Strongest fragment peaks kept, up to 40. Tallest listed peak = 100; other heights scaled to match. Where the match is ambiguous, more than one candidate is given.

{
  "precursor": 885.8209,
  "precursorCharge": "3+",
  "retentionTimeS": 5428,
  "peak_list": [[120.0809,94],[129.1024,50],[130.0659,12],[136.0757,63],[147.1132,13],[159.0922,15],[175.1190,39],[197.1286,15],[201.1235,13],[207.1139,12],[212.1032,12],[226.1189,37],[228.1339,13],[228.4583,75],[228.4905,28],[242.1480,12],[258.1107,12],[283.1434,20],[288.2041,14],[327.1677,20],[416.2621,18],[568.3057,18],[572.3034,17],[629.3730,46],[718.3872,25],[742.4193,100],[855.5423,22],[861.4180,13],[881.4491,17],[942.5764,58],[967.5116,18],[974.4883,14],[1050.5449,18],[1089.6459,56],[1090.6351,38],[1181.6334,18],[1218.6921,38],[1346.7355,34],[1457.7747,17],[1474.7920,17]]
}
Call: KSDQLGLPQTLQQEFSLINVQIR - 0.99
Modifications: none
Intensity explained: 64%
Source protein: GATOR2 complex protein WDR59 (WDR59, Q6PJI9)
Protein positions: 381-403
Organism: Homo sapiens
Measured neutral mass: 2654.441 Da
Residues whose order the peaks leave open: K1-L5, G6-L7, P8-Q9, T10-L11, N19-V20
Interpreted peaks: {"immonium F": 120.08, "y1": 175.12, "int SL": 201.12, "int PQ": 226.12, "int IN": 228.13, "int QL": 242.15, "int QE": 258.11, "y2": 288.20, "int PQT": 327.17, "y3": 416.26, "int PQTLQ": 568.31, "b5": 572.30, "y5": 629.37, "b7": 742.42, "y7": 855.54, "y8": 942.58, "b9": 967.51, "b10-H2O": 1050.54, "y9": 1089.65, "b11": 1181.63, "y10": 1218.69, "y11": 1346.74, "y12-NH3": 1457.77, "y12": 1474.79}

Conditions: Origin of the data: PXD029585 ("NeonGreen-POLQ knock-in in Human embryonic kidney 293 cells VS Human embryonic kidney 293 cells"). Material from Homo sapiens was analysed. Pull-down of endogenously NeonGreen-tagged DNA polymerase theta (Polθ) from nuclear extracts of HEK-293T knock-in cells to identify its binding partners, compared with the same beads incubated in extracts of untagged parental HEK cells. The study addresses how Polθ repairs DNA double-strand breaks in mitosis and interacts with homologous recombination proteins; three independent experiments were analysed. Sample conditions: strain: HEK-293T; material: nuclear extract; extract: mNeonGreen-Trap immunoprecipitation. The proteins were cleaved with trypsin. Acquisition: HCD on Orbitrap Exploris 480.